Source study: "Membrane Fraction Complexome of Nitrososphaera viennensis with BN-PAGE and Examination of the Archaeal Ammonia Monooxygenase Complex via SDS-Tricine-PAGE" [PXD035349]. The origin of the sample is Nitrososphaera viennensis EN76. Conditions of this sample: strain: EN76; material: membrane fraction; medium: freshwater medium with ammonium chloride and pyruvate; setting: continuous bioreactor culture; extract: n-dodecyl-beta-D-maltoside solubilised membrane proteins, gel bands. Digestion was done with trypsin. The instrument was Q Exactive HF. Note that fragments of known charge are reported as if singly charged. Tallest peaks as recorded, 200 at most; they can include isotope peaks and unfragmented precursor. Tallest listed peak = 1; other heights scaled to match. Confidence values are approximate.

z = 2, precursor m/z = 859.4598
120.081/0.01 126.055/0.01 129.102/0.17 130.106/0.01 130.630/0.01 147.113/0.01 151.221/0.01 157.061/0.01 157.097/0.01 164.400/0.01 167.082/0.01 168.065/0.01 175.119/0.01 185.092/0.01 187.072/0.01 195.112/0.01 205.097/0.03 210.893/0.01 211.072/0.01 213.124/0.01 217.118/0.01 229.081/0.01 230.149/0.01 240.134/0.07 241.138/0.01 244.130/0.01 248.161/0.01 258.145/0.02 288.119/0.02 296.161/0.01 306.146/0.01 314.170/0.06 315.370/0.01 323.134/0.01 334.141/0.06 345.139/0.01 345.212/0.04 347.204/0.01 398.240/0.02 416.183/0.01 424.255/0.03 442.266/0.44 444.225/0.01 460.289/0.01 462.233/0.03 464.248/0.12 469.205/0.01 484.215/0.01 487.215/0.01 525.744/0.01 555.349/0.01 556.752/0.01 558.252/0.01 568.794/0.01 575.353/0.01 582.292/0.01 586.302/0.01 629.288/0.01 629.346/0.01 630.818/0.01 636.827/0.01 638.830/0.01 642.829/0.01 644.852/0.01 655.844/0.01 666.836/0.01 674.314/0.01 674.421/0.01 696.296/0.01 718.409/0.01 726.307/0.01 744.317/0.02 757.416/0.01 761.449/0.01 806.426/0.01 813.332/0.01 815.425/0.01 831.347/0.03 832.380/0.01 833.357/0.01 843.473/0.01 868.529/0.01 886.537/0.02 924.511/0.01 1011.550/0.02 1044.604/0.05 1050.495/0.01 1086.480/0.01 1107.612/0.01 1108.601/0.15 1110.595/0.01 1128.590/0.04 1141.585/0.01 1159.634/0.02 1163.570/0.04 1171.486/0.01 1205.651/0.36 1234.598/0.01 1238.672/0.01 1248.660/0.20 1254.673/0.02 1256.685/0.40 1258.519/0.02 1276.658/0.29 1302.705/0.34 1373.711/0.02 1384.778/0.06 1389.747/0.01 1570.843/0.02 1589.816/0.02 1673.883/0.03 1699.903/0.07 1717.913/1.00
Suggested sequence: none found